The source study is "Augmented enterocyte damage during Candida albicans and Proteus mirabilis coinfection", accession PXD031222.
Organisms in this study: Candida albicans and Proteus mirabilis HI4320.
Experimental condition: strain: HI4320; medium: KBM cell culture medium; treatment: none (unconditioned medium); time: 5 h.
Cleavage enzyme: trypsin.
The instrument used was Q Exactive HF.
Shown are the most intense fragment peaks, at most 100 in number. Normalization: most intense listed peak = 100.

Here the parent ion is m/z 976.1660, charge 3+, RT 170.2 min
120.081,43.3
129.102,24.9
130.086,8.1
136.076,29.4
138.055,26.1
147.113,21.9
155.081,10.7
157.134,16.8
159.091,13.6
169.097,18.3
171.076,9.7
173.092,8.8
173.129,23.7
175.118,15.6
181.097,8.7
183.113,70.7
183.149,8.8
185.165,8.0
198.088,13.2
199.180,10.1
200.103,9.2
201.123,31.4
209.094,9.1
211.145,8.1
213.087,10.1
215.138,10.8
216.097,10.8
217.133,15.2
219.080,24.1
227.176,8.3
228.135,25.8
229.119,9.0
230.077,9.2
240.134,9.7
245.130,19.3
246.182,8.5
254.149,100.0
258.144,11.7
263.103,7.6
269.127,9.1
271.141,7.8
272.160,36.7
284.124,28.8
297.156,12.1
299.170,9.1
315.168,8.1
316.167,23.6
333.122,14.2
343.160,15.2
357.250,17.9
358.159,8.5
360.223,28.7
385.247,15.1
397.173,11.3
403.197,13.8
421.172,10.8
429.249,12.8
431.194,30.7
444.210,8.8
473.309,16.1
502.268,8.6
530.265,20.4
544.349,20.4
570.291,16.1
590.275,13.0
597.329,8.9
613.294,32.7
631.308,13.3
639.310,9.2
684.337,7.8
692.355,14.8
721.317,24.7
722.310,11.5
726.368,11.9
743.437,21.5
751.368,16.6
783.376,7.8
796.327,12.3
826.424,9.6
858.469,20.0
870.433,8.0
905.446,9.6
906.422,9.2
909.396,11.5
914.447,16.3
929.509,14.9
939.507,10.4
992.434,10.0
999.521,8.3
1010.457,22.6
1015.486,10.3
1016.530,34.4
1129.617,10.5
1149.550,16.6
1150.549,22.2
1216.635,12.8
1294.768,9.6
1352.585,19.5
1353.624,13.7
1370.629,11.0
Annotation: 147.113 [y(1)] | 246.182 [y(2)] | 360.223 [y(3)] | 473.309 [y(4)] | 544.349 [y(5)] | 743.437 [y(7)] | 858.469 [y(8)] | 929.509 [y(9)] | 1016.530 [y(10)] | 1129.617 [y(11)] | 1216.635 [y(12)] | 1370.629 [b(12)] | 129.102 [y(1)-H2O] | 130.086 [y(1)-NH3] | 999.521 [y(10)-NH3] | 209.094 [b(2)-H2O] | 796.327 [b(7)-H2O] | 909.396 [b(8)-H2O] | 1010.457 [b(9)-H2O] | 1352.585 [b(12)-H2O] | 783.376 [b(14)-NH3++] | 271.141 [int(AQA)] | 297.156 [int(VQS-H2O)] | 299.170 [int(ALN)] | 315.168 [int(VQS)] | 343.160 [int(LND)] | 444.210 [int(TLND)] | 136.076 [imm. Y]
Peptide call: EPETYGHLTLNDIVQSLSADAQALNVK
Estimated confidence: 90%
Mods: none; Chemical formula: C127H204N34O45; Theoretical neutral mass: 2925.4720 Da; Error: +1.4 ppm; Bonds covered: 12 of 26; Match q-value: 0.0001; Protein: 3-dehydroquinate dehydratase (aroQ, B4EX28); Organism: Proteus mirabilis; Neutral mass: 2925.476 Da
Probably co-isolated: VTAIPADFVTIASTETC[Carbamidomethyl]PFAIMANEEK, 3+, precursor 976.14. Ions: 201.123 [b(2)] | 272.160 [b(3)] | 385.247 [b(4)] | 590.275 [y(5)] | 721.317 [y(6)] | 905.446 [y(8)]